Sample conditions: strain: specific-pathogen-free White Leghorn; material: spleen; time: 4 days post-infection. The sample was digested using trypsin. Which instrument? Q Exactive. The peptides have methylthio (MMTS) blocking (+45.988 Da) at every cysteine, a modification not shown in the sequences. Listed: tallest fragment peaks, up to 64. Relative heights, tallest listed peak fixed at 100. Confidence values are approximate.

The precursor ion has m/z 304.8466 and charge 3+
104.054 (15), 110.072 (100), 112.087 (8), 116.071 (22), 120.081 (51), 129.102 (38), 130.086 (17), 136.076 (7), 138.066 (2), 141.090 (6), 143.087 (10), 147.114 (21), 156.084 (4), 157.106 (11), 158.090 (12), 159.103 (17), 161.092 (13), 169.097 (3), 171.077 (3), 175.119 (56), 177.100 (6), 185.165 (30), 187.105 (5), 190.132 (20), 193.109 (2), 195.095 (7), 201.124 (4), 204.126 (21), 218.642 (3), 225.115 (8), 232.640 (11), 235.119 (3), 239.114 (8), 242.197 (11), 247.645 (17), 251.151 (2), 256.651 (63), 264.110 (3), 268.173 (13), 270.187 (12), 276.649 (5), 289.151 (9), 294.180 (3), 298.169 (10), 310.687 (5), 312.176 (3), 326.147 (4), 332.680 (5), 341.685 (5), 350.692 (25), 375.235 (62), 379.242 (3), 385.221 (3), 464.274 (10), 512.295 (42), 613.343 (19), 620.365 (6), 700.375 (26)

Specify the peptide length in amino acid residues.
Residues: 8.

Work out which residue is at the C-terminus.
Arginine, written R.

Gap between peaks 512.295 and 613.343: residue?
Observed difference: 101.048. Matching residue: threonine (T). Residue mass: 101.048.

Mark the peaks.
175.119 [y1], 375.235 [y3], 512.295 [y4], 256.651 [y4++], 613.343 [y5], 700.375 [y6], 350.692 [y6++], 158.090 [y1-NH3], 247.645 [y4-H2O++], 298.169 [y5-H2O++], 341.685 [y6-H2O++], 185.165 [a2], 201.124 [int(SL)], 239.114 [int(TH)], 326.147 [int(STH)], 110.072 [immonium H], 112.087 [immonium R-NH3]

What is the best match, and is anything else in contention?
LVSTHSLR
Assignment confidence: 0.99